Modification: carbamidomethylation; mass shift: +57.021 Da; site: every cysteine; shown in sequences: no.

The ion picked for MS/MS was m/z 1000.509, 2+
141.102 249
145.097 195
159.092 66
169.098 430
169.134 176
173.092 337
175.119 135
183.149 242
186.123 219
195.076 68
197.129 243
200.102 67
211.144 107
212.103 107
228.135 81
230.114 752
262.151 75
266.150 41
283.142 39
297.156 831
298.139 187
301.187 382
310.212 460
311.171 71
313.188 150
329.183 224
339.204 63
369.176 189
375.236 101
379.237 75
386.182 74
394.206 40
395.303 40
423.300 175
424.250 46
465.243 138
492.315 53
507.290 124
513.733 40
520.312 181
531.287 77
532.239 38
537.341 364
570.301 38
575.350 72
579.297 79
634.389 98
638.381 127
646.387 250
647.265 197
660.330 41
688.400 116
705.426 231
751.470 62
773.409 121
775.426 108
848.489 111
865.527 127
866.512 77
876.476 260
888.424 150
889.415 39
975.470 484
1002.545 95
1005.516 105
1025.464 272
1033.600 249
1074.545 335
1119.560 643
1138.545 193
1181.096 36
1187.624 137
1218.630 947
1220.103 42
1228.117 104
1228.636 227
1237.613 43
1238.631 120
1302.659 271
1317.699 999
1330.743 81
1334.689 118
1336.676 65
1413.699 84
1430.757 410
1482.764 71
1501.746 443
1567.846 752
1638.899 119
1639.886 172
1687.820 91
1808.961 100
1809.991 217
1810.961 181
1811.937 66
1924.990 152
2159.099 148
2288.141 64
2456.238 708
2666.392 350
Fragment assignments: {"y1": 175.119, "y4": 531.287, "y5": 660.330, "y6": 773.409, "y8": 975.470, "y9": 1074.545, "y10": 1187.624, "y11": 1302.659, "y13": 1501.746, "y14": 1687.820, "b3": 313.188, "b5": 570.301, "y12-17": 1413.699, "W immonium": 159.092}
Top candidate: LAQWAQDLVSDLENLER (prob. 90%)
PTMs: none
Theoretical neutral mass: 1999.0011 Da
Bond coverage: 11 of 16
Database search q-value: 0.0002

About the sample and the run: The sample originates from Verticillium dahliae JR2. Sample details: strain: JR2; material: mycelium; medium: potato dextrose medium; time: 72 h growth; extract: GFP-Trap affinity pull-down. Digestion enzyme: trypsin. Measurements were performed with Q Exactive HF as the instrument. The software merged each recognised isotope cluster into one peak at charge 1.